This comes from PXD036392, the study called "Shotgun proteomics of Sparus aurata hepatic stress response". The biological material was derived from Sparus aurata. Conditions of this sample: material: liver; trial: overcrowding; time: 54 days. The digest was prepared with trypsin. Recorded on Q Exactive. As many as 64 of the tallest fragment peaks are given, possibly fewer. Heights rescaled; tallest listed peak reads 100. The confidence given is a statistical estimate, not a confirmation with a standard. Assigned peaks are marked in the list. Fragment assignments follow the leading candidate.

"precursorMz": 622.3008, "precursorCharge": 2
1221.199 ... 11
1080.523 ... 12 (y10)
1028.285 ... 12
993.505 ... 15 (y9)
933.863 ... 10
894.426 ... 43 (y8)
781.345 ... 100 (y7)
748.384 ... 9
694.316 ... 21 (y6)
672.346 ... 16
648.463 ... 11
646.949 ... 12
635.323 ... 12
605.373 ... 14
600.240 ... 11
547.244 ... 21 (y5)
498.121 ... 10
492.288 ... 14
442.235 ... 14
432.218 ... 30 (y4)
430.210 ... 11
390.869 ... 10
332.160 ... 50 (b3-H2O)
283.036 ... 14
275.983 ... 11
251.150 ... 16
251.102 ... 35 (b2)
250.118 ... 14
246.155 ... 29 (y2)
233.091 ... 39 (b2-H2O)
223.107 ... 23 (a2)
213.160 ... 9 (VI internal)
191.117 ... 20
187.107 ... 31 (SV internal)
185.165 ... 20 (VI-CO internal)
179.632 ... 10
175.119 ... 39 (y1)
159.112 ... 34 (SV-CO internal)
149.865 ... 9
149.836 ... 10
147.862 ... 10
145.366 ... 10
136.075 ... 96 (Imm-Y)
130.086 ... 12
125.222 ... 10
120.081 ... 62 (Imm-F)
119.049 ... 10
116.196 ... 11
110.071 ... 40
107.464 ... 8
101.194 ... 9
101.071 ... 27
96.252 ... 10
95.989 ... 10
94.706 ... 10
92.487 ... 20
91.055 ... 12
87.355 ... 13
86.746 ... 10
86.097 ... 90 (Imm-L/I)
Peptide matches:
#1 YSVISFDGEAR (prob. 99%)
Molecular formula: C55H82N14O19
Theoretical neutral mass: 1242.5881 Da
Precursor error: -0.8 ppm
Matched intensity: 61%
Backbone bonds with an ion: 9 of 10